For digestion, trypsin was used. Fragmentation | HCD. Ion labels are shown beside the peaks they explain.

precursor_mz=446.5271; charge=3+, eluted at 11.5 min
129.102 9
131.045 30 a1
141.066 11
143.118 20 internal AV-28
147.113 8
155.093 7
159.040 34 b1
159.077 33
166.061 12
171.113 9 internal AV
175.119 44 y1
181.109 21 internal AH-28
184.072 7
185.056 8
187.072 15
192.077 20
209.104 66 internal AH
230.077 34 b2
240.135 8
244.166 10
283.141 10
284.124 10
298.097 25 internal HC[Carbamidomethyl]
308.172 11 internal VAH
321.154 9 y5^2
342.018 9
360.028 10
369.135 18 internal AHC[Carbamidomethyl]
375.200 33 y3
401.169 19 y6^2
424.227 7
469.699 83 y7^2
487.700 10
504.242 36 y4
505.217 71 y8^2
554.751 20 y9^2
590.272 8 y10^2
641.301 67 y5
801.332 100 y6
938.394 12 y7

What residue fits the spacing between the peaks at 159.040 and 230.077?
Taking the difference yields 71.037, in agreement with alanine (A), residue mass 71.037.

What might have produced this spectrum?
[Carbamyl]-DAVAHC[Carbamidomethyl]HEAER (confidence 0.99)

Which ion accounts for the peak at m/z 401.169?
The identity of the m/z 401.169 peak is y6^2: the last 6 residues (CHEAER), charge 2+.

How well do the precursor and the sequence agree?
The mass error is +1.2 ppm, as the calculated m/z is 446.5266.

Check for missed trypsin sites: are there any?
None.

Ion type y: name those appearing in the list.
y1, y3, y4, y5, y6, y7, y8, y9 and y10.